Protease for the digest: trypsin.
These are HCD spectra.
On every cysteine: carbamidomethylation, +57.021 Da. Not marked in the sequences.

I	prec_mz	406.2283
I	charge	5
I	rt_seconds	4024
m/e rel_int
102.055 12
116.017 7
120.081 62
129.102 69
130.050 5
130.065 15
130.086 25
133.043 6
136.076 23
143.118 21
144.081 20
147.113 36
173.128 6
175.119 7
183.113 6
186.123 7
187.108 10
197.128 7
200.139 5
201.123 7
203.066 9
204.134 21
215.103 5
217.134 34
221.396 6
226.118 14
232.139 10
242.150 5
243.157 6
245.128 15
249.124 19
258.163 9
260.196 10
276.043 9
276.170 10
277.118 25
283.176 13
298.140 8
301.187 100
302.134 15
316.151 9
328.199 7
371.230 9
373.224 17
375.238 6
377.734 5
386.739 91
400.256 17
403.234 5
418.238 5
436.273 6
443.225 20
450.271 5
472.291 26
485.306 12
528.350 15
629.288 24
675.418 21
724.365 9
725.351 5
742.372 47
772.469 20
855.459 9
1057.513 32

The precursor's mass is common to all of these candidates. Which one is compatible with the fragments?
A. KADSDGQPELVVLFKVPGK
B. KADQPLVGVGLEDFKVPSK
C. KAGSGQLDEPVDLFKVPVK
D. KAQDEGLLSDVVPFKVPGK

Option D. b and y ions matched: 8 for A, 3 for B, 2 for C and 17 for D.

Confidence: 0.99
Fragment annotation:
102.06,imm(E)
120.08,imm(F)
129.10,y1-H2O
130.09,y1-NH3
147.11,y1
173.13,int(LS-CO)
183.11,b2-NH3
186.12,y2-H2O
187.11,y2-NH3
197.13,int(VP)
200.14,b2
201.12,int(LS)
203.07,int(SD)
204.13,y2
215.10,int(DV)
217.13,int(PF-CO)
245.13,int(PF)
258.16,y7³⁺
276.17,int(FK)
283.18,y3-H2O
298.14,int(LSD-H2O)
301.19,y3
302.13,int(SDV)
316.15,int(LSD)
328.20,b3
371.23,int(GLLS)
373.22,int(PFK)
375.24,int(FKV)
386.74,y7²⁺
400.26,y4
436.27,y8²⁺
443.23,b4
472.29,int(VPFK)
528.35,y5
629.29,b6
675.42,y6
724.37,b7-H2O
725.35,b7-NH3
742.37,b7
772.47,y7
855.46,b8
1057.51,b10